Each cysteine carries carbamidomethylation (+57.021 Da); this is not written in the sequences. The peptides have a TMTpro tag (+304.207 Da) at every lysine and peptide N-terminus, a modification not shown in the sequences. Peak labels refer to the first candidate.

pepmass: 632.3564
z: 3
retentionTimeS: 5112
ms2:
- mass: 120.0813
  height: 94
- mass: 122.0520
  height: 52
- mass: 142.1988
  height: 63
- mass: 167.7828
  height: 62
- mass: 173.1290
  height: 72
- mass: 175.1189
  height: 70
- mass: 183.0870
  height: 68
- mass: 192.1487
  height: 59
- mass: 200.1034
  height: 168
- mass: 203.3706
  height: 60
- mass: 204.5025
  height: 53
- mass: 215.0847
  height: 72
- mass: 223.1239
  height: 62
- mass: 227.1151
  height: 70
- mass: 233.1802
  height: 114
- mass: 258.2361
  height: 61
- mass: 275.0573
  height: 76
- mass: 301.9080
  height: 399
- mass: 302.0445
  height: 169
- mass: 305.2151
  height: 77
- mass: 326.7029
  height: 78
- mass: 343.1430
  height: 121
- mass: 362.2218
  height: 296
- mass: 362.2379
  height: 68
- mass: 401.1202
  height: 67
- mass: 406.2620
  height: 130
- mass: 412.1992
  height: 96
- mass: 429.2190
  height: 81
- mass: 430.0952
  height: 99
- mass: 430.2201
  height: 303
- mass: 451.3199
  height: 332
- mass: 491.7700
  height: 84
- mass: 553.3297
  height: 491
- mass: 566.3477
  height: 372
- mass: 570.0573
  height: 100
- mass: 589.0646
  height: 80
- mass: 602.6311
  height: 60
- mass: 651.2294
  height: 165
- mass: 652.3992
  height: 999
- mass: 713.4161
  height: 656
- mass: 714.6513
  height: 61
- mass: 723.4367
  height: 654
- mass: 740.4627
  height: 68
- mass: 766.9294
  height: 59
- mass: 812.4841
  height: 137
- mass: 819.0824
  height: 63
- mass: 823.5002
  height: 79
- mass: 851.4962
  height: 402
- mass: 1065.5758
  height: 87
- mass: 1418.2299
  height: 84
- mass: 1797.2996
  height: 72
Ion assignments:
mz,ion
120.08,imm. F
200.10,internal AQ
305.22,whole tag
406.26,b1
451.32,y1
553.33,b2
566.35,y2
652.40,b3
713.42,y3
723.44,b4
812.48,y4
823.50,a5
851.50,b5
1065.58,b7-H2O
Candidates:
- TFVAQMTVFDK (99%)
PTMs: only the fixed ones
Chemical formula: C75[13C]14H141N15[15N]4O23S
Precursor mass error: -2.4 ppm
Precursor neutral mass: 1894.047 Da
Residues whose order the peaks leave open: M6-T7

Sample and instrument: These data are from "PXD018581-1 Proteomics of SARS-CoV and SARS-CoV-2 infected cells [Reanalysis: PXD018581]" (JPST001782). Experimental condition: organism: Homo sapiens; strain: H1299; material: cells. Protein digestion was performed with trypsin. Spectra were acquired on Q Exactive HF-X.